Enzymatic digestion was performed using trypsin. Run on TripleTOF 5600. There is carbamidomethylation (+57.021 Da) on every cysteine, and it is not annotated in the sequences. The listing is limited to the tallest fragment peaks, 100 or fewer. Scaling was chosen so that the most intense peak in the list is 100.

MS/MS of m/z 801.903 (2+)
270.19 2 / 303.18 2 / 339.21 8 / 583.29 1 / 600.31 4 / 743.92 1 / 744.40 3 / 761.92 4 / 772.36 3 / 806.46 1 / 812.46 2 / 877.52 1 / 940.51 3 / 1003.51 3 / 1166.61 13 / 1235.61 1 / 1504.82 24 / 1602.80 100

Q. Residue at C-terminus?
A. It is arginine (R).

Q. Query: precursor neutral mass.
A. 1601.791 Da. Working: subtract the proton mass 1.00728 from the m/z, then multiply by 2.

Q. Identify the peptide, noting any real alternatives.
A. RLS[+79.9663]PEGALVPAEAGR
Match confidence: near certain, 99%

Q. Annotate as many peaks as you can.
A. 270.19 b2; 303.18 y3; 339.21 b3-H3PO4; 583.29 y6-NH3; 600.31 y6; 806.46 b8-H3PO4; 812.46 y8; 940.51 y10; 1003.51 b9; 1166.61 y12; 1602.80 prec

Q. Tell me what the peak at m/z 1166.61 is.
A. The signal at m/z 1166.61 corresponds to y12, namely the last 12 residues (PEGALVPAEAGR), charge 1+.

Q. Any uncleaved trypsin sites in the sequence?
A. The sequence shows 1: after R1.

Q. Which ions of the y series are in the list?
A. y3, y6, y8, y10 and y12.

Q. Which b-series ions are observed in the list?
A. b2 and b9.